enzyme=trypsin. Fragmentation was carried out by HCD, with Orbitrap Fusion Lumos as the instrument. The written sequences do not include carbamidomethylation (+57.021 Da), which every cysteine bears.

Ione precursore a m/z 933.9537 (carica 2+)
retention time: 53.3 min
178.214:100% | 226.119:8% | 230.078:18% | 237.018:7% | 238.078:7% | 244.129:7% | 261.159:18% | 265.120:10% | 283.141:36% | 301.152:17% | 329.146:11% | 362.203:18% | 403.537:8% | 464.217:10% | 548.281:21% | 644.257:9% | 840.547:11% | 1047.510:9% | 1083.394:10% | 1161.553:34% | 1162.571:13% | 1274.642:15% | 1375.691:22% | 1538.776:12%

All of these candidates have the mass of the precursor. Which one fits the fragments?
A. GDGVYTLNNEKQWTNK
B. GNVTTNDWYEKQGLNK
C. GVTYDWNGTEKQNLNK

A (GDGVYTLNNEKQWTNK). The counts of b and y ions that match are 10 for A, 1 for B and 1 for C.

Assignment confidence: 99%
Assignments: 230.078 [b3]; 244.129 [y2-NH3]; 261.159 [y2]; 265.120 [int(YT)]; 301.152 [a4]; 329.146 [b4]; 362.203 [y3]; 548.281 [y4]; 1047.510 [y8]; 1161.553 [y9]; 1274.642 [y10]; 1375.691 [y11]; 1538.776 [y12]